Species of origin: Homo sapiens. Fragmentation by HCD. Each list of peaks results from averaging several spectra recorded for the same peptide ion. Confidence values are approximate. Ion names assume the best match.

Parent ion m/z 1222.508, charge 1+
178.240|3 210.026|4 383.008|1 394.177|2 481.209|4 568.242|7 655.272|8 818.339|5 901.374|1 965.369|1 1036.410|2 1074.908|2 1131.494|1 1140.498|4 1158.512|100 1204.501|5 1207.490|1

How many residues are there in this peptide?
The peptide is 11 residues long.

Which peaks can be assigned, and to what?
394.177 → y3
481.209 → y4
818.339 → y7
965.369 → y8
1036.410 → y9
568.242 → b5
655.272 → b6
901.374 → y8-CH4SO
1158.512 → precursor-CH4SO
1204.501 → precursor-H2O

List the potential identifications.
VSAM[+15.9949]YSSSSC[+57.0215]K
Confidence: very high
Close rivals: none found

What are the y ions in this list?
y3, y4, y7, y8 and y9.

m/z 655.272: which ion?
m/z 655.272 corresponds to b6, i.e. the first 6 residues (VSAMYS), charge 1+.

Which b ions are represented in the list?
b5 and b6.

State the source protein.
Keratin, type I cuticular Ha5 (KRT35, Q92764), residues 28 to 38.